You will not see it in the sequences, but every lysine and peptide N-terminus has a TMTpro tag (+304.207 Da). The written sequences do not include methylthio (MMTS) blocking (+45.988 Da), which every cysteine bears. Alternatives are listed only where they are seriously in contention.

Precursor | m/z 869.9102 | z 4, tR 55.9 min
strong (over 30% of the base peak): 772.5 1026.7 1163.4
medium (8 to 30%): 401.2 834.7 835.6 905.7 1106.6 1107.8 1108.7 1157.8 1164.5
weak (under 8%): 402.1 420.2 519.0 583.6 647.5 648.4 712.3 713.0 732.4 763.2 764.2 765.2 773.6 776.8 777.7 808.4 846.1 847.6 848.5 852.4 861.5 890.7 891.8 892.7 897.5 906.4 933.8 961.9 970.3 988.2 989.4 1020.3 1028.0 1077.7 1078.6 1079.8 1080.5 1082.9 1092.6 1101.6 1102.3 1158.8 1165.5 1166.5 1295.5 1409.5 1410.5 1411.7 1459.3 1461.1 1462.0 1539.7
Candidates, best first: {"DKALEEEEDDRPYDPEEEYDPER": "99%"}
Modifications: only the fixed ones | Error: +2.3 ppm | Matched intensity: 47% | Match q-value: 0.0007 | Source protein: Death-inducer obliterator 1 (DIDO1, Q9BTC0) | Residues: 1373-1395 | Residues whose order the peaks leave open: A3-L4, E6-D9, D10-D14, P15-D20, P21-R23
Interpreted peaks: 401.2 [y3] | 402.1 [y3 13C] | 420.2 [b1] | 519.0 [b4^2] | 583.6 [b5^2] | 772.5 [b14^3] | 834.7 [b9^2] | 852.4 [b2] | 905.7 [y14^2 or b3-18] | 906.4 [b3-17] | 1157.8 [b14^2] | 1163.4 [y9] | 1164.5 [y9 13C]

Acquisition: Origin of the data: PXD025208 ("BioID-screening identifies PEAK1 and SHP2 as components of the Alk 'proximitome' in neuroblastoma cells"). The sample is from Homo sapiens. Sample conditions: strain: neuroblastoma cell line expressing inducible ALK-BirA*; material: cells; extract: streptavidin pull-down of biotinylated proteins. The proteins underwent trypsin digestion. Precursors were fragmented using CID; instrument: Orbitrap Fusion Lumos. Low-resolution MS/MS; allow 0.5 m/z on fragment masses.